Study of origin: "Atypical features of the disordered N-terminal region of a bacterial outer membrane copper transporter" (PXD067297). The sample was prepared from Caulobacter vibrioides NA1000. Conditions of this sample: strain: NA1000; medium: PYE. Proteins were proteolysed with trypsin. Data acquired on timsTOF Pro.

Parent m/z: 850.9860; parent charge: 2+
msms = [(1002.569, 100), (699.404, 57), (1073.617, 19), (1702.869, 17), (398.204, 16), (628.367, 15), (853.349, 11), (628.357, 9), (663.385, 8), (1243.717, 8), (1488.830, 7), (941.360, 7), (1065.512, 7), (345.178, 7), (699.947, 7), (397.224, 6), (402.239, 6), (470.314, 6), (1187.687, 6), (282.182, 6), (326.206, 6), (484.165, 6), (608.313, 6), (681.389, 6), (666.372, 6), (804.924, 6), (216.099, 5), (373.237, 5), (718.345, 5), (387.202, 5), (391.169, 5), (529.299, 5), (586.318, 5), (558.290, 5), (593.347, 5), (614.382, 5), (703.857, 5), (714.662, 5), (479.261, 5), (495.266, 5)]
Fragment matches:
- 1002.57: y(10)
- 1073.62: y(11)
- 1243.72: y(13)
- 1488.83: y(16)
- 628.37: b(7)
- 699.40: b(8)
- 282.18: b(3)-H2O
- 681.39: b(8)-H2O
- 216.10: internal ASG
- 345.18: internal VSAS
Top hit: LVSASGLAPVTFAAAVAR
Reliability: 60%